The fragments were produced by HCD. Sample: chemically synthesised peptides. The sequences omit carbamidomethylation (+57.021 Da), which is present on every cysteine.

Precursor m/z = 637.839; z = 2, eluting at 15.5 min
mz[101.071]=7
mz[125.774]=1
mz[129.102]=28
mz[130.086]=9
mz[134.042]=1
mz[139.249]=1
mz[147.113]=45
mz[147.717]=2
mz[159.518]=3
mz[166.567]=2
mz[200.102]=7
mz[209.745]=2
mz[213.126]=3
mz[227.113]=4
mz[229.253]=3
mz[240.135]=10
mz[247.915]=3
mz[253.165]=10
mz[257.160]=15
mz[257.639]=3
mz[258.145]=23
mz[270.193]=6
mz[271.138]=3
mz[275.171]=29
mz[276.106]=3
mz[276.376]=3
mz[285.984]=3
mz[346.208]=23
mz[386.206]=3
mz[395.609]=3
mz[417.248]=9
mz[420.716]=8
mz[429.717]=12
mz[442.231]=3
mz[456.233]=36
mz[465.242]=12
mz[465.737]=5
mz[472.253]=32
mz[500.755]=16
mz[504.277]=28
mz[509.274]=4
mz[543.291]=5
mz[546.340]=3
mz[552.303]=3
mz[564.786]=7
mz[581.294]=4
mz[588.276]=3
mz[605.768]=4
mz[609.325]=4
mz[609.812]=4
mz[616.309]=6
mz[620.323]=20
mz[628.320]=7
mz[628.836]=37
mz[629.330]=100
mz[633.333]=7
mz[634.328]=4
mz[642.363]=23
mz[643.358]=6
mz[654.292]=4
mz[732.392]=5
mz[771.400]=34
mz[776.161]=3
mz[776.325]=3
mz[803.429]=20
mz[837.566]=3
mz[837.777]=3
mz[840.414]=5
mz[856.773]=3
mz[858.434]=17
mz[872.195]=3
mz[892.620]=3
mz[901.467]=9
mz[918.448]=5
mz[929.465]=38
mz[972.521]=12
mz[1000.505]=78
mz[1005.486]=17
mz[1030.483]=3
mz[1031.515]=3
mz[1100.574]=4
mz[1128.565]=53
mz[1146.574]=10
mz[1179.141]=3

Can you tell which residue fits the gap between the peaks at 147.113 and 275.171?
Difference 128.058, in line with glutamine (Q) (residue mass 128.059).

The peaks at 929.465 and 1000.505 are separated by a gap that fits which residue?
The gap amounts to 71.040; the matching residue is alanine (A) at residue mass 71.037.

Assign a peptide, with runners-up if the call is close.
LRSDAVESAAQK (confident, 99%)

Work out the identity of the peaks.
mz,ion
101.071,immonium Q
129.102,y1-H2O
130.086,y1-NH3
147.113,y1
200.102,internal AQ
253.165,b2-NH3
257.160,y2-H2O
258.145,y2-NH3
270.193,b2
275.171,y2
346.208,y3
386.206,b7++
417.248,y4
420.716,b8-H2O++
429.717,b8++
456.233,b9-H2O++
465.242,b9++
472.253,b4
500.755,b10++
504.277,y5
543.291,b5
564.786,b11++
581.294,y11++
628.836,precursor-H2O++
629.330,precursor-NH3++
642.363,b6
732.392,y7
771.400,b7
803.429,y8
840.414,b8-H2O
858.434,b8
918.448,y9
929.465,b9
1000.505,b10
1005.486,y10
1100.574,a11
1128.565,b11

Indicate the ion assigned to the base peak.
mz=629.330; ion=precursor-NH3++; description=the whole peptide after loss of ammonia

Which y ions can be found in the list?
y1, y2, y3, y4, y5, y7, y8, y9, y10 and y11.

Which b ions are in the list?
b2, b4, b5, b6, b7, b8, b9, b10 and b11.